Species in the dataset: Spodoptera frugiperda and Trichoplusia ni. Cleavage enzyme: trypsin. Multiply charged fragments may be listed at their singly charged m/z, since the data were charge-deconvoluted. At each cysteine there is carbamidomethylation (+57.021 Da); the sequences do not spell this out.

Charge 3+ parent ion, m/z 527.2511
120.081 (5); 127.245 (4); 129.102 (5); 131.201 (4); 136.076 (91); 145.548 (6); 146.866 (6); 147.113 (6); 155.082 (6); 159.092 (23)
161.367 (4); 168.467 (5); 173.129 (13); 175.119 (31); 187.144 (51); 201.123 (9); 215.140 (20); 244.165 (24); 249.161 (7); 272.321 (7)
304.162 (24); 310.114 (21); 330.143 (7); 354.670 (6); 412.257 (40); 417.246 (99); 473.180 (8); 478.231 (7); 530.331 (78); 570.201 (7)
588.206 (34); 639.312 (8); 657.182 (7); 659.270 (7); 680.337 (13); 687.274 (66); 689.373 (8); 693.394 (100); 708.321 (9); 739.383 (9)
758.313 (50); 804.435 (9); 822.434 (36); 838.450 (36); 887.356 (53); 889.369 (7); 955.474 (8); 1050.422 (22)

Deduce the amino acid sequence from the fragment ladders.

The precursor at m/z 527.2511, charge 3+, has a neutral mass of 1578.731 Da.

Reading the y ions from the C-terminus, with water plus a proton (19.018) as the start:
y1 175.119: +156.101 = R
y2 304.162: +129.043 = E
y3 417.246: +113.084 = L/I
y4 530.331: +113.085 = L/I
y5 693.394: +163.063 = Y
y6 822.434: +129.040 = E
Step from the last y ion to MH+: 757.30 = a gap of unknown composition

Take a proton (1.007) as the start and read the b series from the N-terminus:
b? 310.114: +309.107 = a gap of unknown composition
b? 473.180: +163.066 = Y
b? 588.206: +115.026 = D
b? 687.274: +99.068 = V
b? 758.313: +71.039 = A
b? 887.356: +129.043 = E
b? 1050.422: +163.066 = Y

Partial sequence: (309.107 Da)YDVAEYLLER. Mass does not tell L from I, so L stands for either.

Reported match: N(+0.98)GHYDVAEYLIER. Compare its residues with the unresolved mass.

309.107: N(+0.98)GH, 309.107 by calculation
The whole peptide comes to 1578.731 Da, against 1578.731 measured.

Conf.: 98%
Fragment ions: 175.119 [y1]; 304.162 [y2]; 417.246 [y3]; 530.331 [y4]; 693.394 [y5]; 822.434 [y6]; 310.114 [b3]; 473.180 [b4]; 588.206 [b5]; 687.274 [b6]; 758.313 [b7]; 887.356 [b8]; 1050.422 [b9]; 804.435 [y6-18]; 570.201 [b5-18]; 136.076 [imm. Y]